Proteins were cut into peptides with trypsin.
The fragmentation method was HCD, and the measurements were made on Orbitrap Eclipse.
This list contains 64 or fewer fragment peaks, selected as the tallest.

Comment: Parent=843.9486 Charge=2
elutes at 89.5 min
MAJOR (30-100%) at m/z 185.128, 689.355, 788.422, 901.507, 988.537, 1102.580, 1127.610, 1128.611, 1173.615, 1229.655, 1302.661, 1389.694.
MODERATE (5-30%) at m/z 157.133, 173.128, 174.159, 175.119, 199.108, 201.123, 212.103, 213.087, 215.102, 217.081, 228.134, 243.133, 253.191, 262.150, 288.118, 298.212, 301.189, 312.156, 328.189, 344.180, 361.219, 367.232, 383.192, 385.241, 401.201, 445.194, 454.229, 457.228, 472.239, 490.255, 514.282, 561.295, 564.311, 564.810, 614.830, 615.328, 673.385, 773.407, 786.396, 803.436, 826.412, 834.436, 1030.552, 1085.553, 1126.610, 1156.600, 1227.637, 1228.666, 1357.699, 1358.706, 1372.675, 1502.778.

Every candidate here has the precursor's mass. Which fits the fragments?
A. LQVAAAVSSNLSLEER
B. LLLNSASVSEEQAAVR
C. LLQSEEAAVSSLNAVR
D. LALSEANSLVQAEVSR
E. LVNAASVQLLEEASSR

The peptide is LALSEANSLVQAEVSR (D). Matched b and y ions: 1 for A, 1 for B, 2 for C, 20 for D and 2 for E.

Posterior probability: 0.99
Annotation: 157.133 (a2), 173.128 (internal LS-28), 175.119 (y1), 185.128 (b2), 201.123 (internal LS), 217.081 (internal SE), 228.134 (internal VQ), 262.150 (y2), 288.118 (internal SEA), 298.212 (b3), 361.219 (y3), 367.232 (b4-18), 385.241 (b4), 401.201 (internal ALSE), 490.255 (y4), 514.282 (b5), 561.295 (y5), 689.355 (y6), 786.396 (b8), 788.422 (y7), 901.507 (y8), 988.537 (y9), 1085.553 (y10-17), 1102.580 (y10), 1126.610 (b11), 1156.600 (y11-17), 1173.615 (y11), 1302.661 (y12), 1372.675 (y13-17), 1389.694 (y13), 1502.778 (y14)